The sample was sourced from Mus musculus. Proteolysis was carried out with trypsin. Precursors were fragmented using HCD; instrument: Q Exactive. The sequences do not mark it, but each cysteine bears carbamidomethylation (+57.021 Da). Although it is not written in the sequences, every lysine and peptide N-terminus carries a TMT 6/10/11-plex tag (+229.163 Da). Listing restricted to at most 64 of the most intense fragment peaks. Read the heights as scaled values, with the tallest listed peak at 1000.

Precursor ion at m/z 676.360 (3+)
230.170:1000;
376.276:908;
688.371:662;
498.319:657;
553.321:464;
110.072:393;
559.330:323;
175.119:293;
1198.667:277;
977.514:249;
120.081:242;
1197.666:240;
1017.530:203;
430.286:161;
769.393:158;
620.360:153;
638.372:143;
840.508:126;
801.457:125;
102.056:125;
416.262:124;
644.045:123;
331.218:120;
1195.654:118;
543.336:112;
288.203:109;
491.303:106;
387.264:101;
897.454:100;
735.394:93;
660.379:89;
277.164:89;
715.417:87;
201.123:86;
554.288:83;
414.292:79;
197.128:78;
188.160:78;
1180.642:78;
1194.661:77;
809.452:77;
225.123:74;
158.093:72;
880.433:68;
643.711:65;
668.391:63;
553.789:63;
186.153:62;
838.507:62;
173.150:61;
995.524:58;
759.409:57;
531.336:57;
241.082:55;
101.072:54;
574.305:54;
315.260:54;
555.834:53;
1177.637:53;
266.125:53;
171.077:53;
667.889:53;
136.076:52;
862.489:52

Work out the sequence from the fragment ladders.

Since the precursor at m/z 676.360 has charge 3+, its neutral mass is 2026.058 Da.

y ladder, read from the C-terminal end, beginning with water plus a proton (19.018):
y1 175.119: +156.101 = R
y2 288.203: +113.084 = L/I
y3 416.262: +128.059 = Q
y4 553.321: +137.059 = H
y6 769.393: +216.072 = a gap that could be D + T, or E + S
y7 897.454: +128.061 = Q
Whole peptide (MH+) minus the last y ion: 1129.61 = a gap, not read here

The b-ion series, read from the N-terminus, with a start of 1.007 (one proton):
b1 331.218: +330.211 = T with the terminal +229.16
b2 430.286: +99.068 = V
b3 559.330: +129.044 = E
b4 688.371: +129.041 = E
b5 801.457: +113.086 = L/I
b7 1017.530: +216.073 = a gap that could be D + T, or E + S

The complement of y 897.454 lies 113.09 from b 1017.530: L/I

What the steps support is TVEEL[216.073 Da]LQ[216.072 Da]HQLR; they leave the rest open. Read L as L or I.

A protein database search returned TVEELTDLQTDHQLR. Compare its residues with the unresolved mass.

216.073 Da is TD, whose residues add up to 216.075.
216.072 Da is TD, whose residues add up to 216.075.
Calculated mass 2026.053 Da; observed 2026.058 Da.

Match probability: 0.99
Peak labels: y1 (175.119), y2 (288.203), y3 (416.262), y4 (553.321), y4++ (277.164), y6 (769.393), y7 (897.454), b1 (331.218), b2 (430.286), b3 (559.330), b4 (688.371), b5 (801.457), b7 (1017.530), y1-NH3 (158.093), y7-NH3 (880.433), a3 (531.336), a4 (660.379), immonium Q (101.072), immonium E (102.056), immonium H (110.072), intact tag (230.170)